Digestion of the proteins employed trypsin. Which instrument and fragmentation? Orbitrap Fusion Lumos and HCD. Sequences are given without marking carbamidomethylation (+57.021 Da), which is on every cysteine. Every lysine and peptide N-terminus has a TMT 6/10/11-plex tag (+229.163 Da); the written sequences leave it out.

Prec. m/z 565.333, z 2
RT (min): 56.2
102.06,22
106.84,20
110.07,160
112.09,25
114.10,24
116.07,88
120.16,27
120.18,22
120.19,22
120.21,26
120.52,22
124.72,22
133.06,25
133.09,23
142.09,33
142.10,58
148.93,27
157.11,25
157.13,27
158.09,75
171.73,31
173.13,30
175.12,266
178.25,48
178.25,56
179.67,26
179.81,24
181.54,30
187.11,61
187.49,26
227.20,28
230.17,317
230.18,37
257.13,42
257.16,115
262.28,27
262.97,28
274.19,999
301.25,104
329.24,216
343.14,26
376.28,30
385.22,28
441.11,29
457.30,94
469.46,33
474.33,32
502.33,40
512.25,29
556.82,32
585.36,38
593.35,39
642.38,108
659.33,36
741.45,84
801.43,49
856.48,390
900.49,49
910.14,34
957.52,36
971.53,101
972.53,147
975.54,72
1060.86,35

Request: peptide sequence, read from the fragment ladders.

Precursor m/z 565.333 at 2+ works out to 1128.651 Da neutral mass.

Starting from water plus a proton (19.018), the y series reads from the C-terminus:
y1 175.12: +156.10 = R
y2 274.19: +99.07 = V
y ion 801.43: +527.24 = a gap of unknown composition
Whole peptide (MH+) minus the last y ion: 328.23 = V with the terminal +229.16

Reading from the N-terminal end, the b series starts at a proton (1.007):
b1 329.24: +328.23 = V with the terminal +229.16
b2 457.30: +128.06 = Q
b3 585.36: +128.06 = Q
b4 642.38: +57.02 = G
b5 741.45: +99.07 = V
b6 856.48: +115.03 = D
From the last b ion to the whole peptide (MH+ - H2O): 255.17 = possibly R + V

Peptide: VQQGVDVR | calculated mass: 1128.645 Da.

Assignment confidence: 99%
Assignments: 112.09 R-NH3 immonium; 157.11 y_1-H2O+; 158.09 y_1-NH3+; 175.12 y_1+; 230.17 tag ion; 257.13 internal QQ; 257.16 y_2-NH3+; 274.19 y_2+; 301.25 a_1+; 329.24 b_1+; 457.30 b_2+; 556.82 prec-NH3++; 585.36 b_3+; 642.38 b_4+; 741.45 b_5+; 801.43 y_7+; 856.48 b_6+